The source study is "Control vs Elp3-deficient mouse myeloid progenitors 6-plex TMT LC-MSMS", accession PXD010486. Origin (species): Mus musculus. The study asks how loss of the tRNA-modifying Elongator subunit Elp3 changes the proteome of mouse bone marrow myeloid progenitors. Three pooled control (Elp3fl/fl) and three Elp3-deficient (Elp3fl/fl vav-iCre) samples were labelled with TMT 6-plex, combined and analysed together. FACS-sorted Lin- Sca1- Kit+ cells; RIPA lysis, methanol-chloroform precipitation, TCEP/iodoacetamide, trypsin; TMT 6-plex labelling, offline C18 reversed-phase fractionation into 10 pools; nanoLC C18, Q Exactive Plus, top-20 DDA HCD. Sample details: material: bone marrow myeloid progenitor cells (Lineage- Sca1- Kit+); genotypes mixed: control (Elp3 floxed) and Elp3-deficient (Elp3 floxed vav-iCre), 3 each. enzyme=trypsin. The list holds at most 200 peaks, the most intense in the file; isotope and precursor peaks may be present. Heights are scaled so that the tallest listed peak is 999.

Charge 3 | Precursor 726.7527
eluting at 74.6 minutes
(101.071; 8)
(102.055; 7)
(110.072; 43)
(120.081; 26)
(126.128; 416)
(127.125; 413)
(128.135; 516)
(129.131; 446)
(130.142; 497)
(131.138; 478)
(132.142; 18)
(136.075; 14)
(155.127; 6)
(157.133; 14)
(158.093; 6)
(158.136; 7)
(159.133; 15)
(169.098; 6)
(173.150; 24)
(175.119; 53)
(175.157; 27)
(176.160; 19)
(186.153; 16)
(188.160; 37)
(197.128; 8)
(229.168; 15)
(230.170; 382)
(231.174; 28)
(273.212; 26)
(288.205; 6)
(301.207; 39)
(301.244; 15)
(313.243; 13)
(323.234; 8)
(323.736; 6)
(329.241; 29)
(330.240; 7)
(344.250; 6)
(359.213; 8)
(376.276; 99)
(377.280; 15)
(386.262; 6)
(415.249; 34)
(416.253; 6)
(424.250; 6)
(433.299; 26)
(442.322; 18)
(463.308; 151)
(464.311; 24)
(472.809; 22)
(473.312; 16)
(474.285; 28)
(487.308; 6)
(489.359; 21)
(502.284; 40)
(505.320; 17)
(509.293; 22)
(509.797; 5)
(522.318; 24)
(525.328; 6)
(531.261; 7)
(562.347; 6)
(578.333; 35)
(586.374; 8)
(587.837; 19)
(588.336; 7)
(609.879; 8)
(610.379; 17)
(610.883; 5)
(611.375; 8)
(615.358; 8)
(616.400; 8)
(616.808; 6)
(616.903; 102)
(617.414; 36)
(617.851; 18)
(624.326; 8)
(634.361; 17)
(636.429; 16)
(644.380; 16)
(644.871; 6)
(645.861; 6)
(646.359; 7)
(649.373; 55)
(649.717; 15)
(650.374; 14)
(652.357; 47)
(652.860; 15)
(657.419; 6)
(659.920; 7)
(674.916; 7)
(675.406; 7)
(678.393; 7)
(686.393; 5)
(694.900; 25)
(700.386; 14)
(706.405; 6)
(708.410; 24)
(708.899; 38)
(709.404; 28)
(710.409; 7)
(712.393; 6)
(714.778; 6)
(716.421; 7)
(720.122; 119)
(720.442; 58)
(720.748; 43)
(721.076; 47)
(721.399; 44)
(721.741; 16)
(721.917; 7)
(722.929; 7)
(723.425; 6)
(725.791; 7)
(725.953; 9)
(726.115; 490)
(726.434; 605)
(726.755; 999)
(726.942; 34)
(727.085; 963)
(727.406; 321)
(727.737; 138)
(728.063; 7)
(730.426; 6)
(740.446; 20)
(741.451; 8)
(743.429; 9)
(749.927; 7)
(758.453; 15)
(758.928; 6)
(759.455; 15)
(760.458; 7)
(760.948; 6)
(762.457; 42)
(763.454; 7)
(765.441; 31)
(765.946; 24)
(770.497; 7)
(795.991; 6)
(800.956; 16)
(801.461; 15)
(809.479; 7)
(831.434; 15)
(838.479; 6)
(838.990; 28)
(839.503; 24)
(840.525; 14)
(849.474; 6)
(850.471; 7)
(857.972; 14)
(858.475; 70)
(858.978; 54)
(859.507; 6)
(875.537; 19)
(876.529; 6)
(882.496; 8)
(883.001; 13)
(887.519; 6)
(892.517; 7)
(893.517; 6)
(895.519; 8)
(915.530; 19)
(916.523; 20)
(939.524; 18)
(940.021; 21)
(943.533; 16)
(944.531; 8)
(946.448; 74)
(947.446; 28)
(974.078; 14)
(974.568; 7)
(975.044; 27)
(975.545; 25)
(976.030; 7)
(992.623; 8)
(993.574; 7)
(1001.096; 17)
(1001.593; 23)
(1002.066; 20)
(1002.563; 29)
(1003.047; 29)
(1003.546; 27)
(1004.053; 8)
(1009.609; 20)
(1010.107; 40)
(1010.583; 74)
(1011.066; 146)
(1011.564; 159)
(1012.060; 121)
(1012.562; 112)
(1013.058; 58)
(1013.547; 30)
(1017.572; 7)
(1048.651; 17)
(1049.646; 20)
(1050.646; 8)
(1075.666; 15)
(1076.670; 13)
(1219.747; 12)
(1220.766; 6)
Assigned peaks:
376.276	y(1) +K(tmt)
463.308	y(2) +S
578.333	y(3) +D
649.373	y(4) +A
762.457	y(5) +L
875.537	y(6) +L
616.903	y(7)^2+ +K(tmt)
838.990	y(11)^2+
882.496	y(12)^2+ +S
939.524	y(13)^2+ +N
301.207	b(1) +(tmt)-A
415.249	b(2) +N
502.284	b(3) +S
700.386	b(5) +PT
831.434	b(6) +M
946.448	b(7) +D
652.357	b(8)^2+ +K(tmt)
708.899	b(9)^2+ +L
765.441	b(10)^2+ +L
800.956	b(11)^2+ +A
858.475	b(12)^2+ +D
849.474	b(12)-H2O^2+
273.212	a(1)
474.285	a(3)
720.748	precursor-H2O^3+
726.755	precursor^3+
586.374	int(DK(tmt)L)
230.170	tag ion
126.128	reporter ion
127.125	reporter ion
128.135	reporter ion
129.131	reporter ion
130.142	reporter ion
131.138	reporter ion
132.142	reporter ion isotope
231.174	tag ion isotope
377.280	y(1) isotope
416.253	b(2) isotope
464.311	y(2) isotope
650.374	y(4) isotope
652.860	b(8)^2+ isotope
709.404	b(9)^2+ isotope
721.076	precursor-H2O^3+ isotope
727.085	precursor^3+ isotope
763.454	y(5) isotope
765.946	b(10)^2+ isotope
801.461	b(11)^2+ isotope
858.978	b(12)^2+ isotope
883.001	y(12)^2+ isotope
940.021	y(13)^2+ isotope
947.446	b(7) isotope
Peptide candidates:
  (tmt)-ANSPTMDK(tmt)LLADSK(tmt) - firm
Modifications: a TMT 6/10/11-plex tag on the N-terminus, a TMT 6/10/11-plex tag on K8 and a TMT 6/10/11-plex tag on K14
Backbone bonds with an ion: 12 of 13
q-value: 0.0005
Organism: Mus musculus